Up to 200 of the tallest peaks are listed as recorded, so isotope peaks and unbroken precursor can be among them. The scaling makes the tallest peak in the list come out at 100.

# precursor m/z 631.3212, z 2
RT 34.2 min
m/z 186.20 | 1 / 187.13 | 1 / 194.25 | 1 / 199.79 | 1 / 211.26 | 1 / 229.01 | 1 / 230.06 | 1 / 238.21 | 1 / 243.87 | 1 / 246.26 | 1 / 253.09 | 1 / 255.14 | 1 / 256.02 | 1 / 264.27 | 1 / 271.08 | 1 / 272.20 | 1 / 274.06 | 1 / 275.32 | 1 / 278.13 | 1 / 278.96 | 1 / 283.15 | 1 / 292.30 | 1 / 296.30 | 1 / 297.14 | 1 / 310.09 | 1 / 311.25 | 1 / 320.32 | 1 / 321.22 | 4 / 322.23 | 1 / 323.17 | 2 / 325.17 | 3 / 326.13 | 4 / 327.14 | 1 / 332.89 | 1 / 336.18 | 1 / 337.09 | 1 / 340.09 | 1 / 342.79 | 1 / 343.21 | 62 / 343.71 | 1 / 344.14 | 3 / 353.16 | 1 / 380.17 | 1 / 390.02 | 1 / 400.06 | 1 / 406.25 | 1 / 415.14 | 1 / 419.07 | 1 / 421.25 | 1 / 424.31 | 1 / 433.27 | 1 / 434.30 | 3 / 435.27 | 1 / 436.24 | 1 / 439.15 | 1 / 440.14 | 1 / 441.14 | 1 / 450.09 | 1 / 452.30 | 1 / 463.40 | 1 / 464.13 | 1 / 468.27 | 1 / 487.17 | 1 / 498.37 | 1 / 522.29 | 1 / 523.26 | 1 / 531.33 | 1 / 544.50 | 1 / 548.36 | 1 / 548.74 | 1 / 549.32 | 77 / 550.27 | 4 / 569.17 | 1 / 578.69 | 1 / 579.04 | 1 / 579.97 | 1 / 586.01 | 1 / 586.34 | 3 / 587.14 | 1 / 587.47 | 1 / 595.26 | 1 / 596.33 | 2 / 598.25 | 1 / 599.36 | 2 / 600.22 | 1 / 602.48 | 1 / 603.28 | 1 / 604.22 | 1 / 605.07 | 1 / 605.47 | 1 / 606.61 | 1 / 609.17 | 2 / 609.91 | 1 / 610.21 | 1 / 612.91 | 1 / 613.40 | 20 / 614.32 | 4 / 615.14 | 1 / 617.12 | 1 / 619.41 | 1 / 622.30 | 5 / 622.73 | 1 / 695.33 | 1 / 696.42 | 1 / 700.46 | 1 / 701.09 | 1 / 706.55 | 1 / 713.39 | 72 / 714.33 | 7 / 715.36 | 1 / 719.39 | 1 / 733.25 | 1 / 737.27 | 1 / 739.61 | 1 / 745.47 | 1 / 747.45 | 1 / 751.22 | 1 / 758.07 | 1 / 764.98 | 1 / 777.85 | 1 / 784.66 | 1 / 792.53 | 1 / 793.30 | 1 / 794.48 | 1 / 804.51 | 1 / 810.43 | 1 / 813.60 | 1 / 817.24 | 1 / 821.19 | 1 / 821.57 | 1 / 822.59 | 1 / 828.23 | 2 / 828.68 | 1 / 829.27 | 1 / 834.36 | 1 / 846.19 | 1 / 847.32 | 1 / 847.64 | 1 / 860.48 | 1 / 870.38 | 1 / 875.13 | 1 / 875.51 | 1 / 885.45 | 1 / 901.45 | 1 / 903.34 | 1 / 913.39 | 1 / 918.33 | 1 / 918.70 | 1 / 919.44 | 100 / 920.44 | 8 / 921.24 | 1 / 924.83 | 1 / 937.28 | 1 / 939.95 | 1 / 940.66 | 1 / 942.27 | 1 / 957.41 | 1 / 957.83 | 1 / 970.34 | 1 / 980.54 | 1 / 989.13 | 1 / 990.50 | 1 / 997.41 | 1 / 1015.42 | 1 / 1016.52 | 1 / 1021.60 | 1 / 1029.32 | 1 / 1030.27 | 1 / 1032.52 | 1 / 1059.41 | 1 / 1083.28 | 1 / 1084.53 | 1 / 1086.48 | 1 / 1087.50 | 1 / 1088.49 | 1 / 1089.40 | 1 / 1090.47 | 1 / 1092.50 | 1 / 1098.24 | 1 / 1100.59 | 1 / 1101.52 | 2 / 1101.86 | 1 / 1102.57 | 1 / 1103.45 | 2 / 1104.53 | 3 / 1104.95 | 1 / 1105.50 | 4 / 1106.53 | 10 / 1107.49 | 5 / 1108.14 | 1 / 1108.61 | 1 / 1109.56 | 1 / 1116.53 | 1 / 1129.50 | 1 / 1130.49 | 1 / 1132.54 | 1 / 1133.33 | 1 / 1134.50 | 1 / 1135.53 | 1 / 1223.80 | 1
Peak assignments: 325.17 y3-H2O, 326.13 y3-NH3, 343.21 y3, 434.30 b1, 435.27 b1 isotope, 549.32 b2, 550.27 b2 isotope, 622.30 precursor-H2O++, 713.39 y7, 714.33 y7 isotope, 919.44 b6, 920.44 b6 isotope
Ranking:
1. (+304.21)-EDPTGDPAR, almost certain
Monoisotopic mass: 1260.6271 Da | Mass error: +0.6 ppm | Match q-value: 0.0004 | Source protein: Transcriptional regulator, PadR family (KY5_5407c, A0A291QG53) | Location: 304-312 | Taxon: Streptomyces formicae | Neutral mass: 1260.628 Da

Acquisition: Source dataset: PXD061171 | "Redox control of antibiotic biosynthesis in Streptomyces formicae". Sample: Streptomyces formicae. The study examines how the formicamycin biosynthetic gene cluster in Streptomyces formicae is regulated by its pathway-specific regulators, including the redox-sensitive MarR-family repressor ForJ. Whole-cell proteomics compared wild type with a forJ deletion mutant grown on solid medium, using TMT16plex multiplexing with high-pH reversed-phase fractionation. Experimental condition: material: whole-cell biomass; medium: SFM agar; time: 5 days growth. Digestion enzyme: trypsin. Instrument used: Orbitrap Eclipse. Fragmentation used: CID. Fragment m/z values are accurate only to about 0.5.